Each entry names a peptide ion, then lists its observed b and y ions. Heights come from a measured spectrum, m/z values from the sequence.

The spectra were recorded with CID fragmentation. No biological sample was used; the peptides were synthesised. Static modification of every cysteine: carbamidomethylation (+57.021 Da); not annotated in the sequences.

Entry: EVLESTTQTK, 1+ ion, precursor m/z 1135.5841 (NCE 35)
342.202	5	b3
376.219	10	y3
471.245	11	b4
477.267	42	y4
558.277	7	b5
578.314	32	y5
659.325	6	b6
665.346	100	y6
760.372	7	b7
794.389	42	y7
888.431	10	b8
907.473	53	y8
989.479	14	b9
1006.542	19	y9

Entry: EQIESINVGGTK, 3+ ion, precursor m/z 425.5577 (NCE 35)
147.113	8	y1
153.095	1	y3²⁺
231.140	14	y5²⁺
248.160	4	y2
258.108	5	b2
288.161	51	y6²⁺
305.182	7	y3
362.203	100	y4
371.193	11	b3
388.219	61	y8²⁺
452.740	36	y9²⁺
461.272	36	y5
500.235	38	b4
509.282	32	y10²⁺
573.312	7	y11²⁺
575.315	85	y6
688.399	1	y7
700.351	23	b6
775.431	1	y8
814.394	44	b7

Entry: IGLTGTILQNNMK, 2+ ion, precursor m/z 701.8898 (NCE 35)
278.153	3	y2
284.197	5	b3
374.195	1	y6²⁺
385.245	10	b4
392.196	7	y3
442.266	6	b5
481.260	2	y8²⁺
506.239	35	y4
543.314	9	b6
560.295	15	y10²⁺
616.837	38	y11²⁺
634.298	56	y5
645.348	28	y12²⁺
656.398	28	b7
747.382	100	y6
769.482	18	b8
860.466	40	y7
897.540	19	b9
961.514	24	y8
1011.583	3	b10
1018.535	59	y9
1119.583	33	y10
1125.626	5	b11
1232.667	2	y11
1256.667	14	b12
1289.688	4	y12

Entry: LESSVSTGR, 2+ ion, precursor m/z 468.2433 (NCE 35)
175.119	1	y1
232.140	2	y2
243.134	39	b2
303.664	1	y6²⁺
330.166	6	b3
333.188	5	y3
347.180	1	y7²⁺
411.701	1	y8²⁺
417.198	3	b4
420.220	38	y4
516.266	14	b5
519.289	9	y5
603.298	1	b6
606.321	9	y6
693.353	100	y7
704.346	1	b7
761.368	1	b8
822.395	3	y8

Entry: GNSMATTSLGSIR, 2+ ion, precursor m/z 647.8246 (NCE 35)
259.104	8	b3
288.203	14	y2
367.214	2	y7²⁺
375.235	45	y3
390.144	7	b4
432.257	100	y4
453.256	2	y9²⁺
461.181	15	b5
545.341	54	y5
562.229	32	b6
562.292	32	y11²⁺
619.314	28	y12²⁺
632.373	65	y6
663.277	8	b7
733.420	63	y7
750.309	10	b8
834.468	88	y8
863.393	22	b9
905.505	64	y9
920.414	18	b10
1007.446	11	b11
1036.546	18	y10
1120.530	7	b12
1123.578	7	y11

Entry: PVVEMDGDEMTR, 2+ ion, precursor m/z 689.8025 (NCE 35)
197.128	8	b2
276.167	6	y2
296.197	24	b3
407.207	12	y3
412.166	3	y7²⁺
425.239	27	b4
477.686	1	y8²⁺
536.250	27	y4
542.208	6	y9²⁺
556.280	21	b5
591.742	11	y10²⁺
641.276	3	y11²⁺
651.277	8	y5
671.307	46	b6
708.298	52	y6
728.328	5	b7
823.325	65	y7
843.355	16	b8
954.366	67	y8
972.398	6	b9
1083.408	82	y9
1103.438	6	b10
1182.477	100	y10
1204.486	7	b11
1281.545	5	y11

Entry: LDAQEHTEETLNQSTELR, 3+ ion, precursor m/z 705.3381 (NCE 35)
209.126	1	y3²⁺
229.118	2	b2
288.203	12	y2
300.155	1	b3
303.166	1	y5²⁺
367.196	2	y6²⁺
398.185	2	b7²⁺
417.246	10	y3
424.217	12	y7²⁺
428.214	1	b4
462.707	2	b8²⁺
518.293	32	y4
527.228	6	b9²⁺
531.283	6	y9²⁺
557.257	1	b5
577.752	38	b10²⁺
595.804	2	y10²⁺
605.325	68	y5
634.294	46	b11²⁺
660.326	2	y11²⁺
691.315	42	b12²⁺
733.384	38	y6
755.344	63	b13²⁺
795.363	2	b7
798.860	11	b14²⁺
843.900	2	y14²⁺
847.427	100	y7
849.384	7	b15²⁺
924.406	5	b8
943.448	20	y16²⁺
960.511	8	y8
970.448	8	b17²⁺
1053.448	10	b9
1061.559	4	y9
1154.496	14	b10
1190.601	1	y10
1267.580	14	b11
1381.623	4	b12
1420.691	1	y12
1596.714	1	b14

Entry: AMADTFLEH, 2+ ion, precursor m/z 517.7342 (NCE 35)
156.077	26	y1
203.085	26	b2
273.140	1	y4²⁺
274.122	8	b3
285.119	5	y2
381.177	4	y6²⁺
389.149	10	b4
398.203	15	y3
482.216	15	y8²⁺
490.197	34	b5
545.272	17	y4
637.265	13	b6
646.320	19	y5
750.349	4	b7
761.346	27	y6
832.384	100	y7
879.392	23	b8
963.424	1	y8

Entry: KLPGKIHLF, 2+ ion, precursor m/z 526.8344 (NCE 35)
166.086	12	y1
242.186	16	b2
265.160	2	y4²⁺
279.170	6	y2
329.208	3	y5²⁺
339.239	1	b3
396.261	3	b4
406.245	27	y7²⁺
416.229	4	y3
444.295	43	b8²⁺
462.787	33	y8²⁺
529.313	1	y4
637.440	2	b6
657.408	1	y5
714.430	4	y6
774.498	7	b7
811.482	100	y7
887.583	13	b8
924.567	14	y8

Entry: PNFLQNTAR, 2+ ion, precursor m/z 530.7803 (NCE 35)
175.119	10	y1
212.103	43	b2
231.127	1	y4²⁺
246.156	5	y2
295.156	2	y5²⁺
347.204	13	y3
351.698	1	y6²⁺
359.171	39	b3
425.233	13	y7²⁺
461.247	43	y4
472.255	18	b4
482.254	5	y8²⁺
589.305	89	y5
600.314	10	b5
702.389	85	y6
714.357	2	b6
815.405	2	b7
849.458	100	y7
886.442	5	b8
963.501	29	y8

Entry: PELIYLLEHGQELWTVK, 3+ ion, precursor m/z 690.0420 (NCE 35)
227.103	11	b2
246.181	1	y2
267.158	1	y4²⁺
340.187	11	b3
347.229	3	y3
388.221	1	y6²⁺
452.250	2	y7²⁺
453.271	6	b4
533.308	3	y4
549.291	12	y9²⁺
554.805	6	b9²⁺
583.316	2	b10²⁺
613.812	3	y10²⁺
616.334	5	b5
646.392	5	y5
647.346	6	b11²⁺
670.354	12	y11²⁺
711.867	4	b12²⁺
726.896	13	y12²⁺
729.418	4	b6
768.409	5	b13²⁺
775.435	2	y6
808.428	52	y13²⁺
842.502	3	b7
861.448	2	b14²⁺
864.970	40	y14²⁺
903.493	5	y7
911.972	2	b15²⁺
921.512	100	y15²⁺
960.515	8	y8
961.507	4	b16²⁺
971.545	3	b8
986.033	27	y16²⁺
1097.574	5	y9
1108.604	2	b9
1165.625	1	b10
1226.616	2	y10
1293.684	1	b11
1339.700	1	y11
1422.726	1	b12
1452.785	1	y12
1535.810	1	b13
1822.937	1	b15

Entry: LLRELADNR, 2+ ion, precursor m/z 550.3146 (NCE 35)
175.119	3	y1
227.175	1	b2
238.117	1	y4²⁺
256.663	1	b4²⁺
289.162	64	y2
294.659	1	y5²⁺
313.205	1	b5²⁺
348.724	1	b6²⁺
383.277	2	b3
404.189	1	y3
406.237	1	b7²⁺
437.230	1	y7²⁺
463.259	1	b8²⁺
475.226	1	y4
493.773	1	y8²⁺
512.319	2	b4
588.310	3	y5
625.403	1	b5
696.440	2	b6
717.353	3	y6
811.467	100	b7
873.454	1	y7
925.510	4	b8
986.538	1	y8

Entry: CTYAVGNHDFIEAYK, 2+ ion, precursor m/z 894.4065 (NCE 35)
262.086	2	b2
310.176	6	y2
381.213	13	y3
425.149	11	b3
443.221	1	y7²⁺
452.193	2	b8²⁺
496.186	15	b4
510.256	12	y4
511.751	2	y8²⁺
583.240	1	b10²⁺
595.254	6	b5
597.283	3	y10²⁺
623.340	7	y5
639.782	1	b11²⁺
646.817	6	y11²⁺
652.276	2	b6
682.336	9	y12²⁺
704.304	4	b12²⁺
739.822	8	b13²⁺
763.867	32	y13²⁺
766.319	3	b7
770.408	15	y6
814.391	5	y14²⁺
821.354	6	b14²⁺
885.435	52	y7
903.378	3	b8
1018.405	11	b9
1022.494	17	y8
1136.537	11	y9
1165.473	10	b10
1193.559	100	y10
1278.557	17	b11
1292.627	34	y11
1363.664	17	y12
1407.600	15	b12
1478.637	13	b13
1526.727	7	y13
1627.775	1	y14
1641.700	8	b14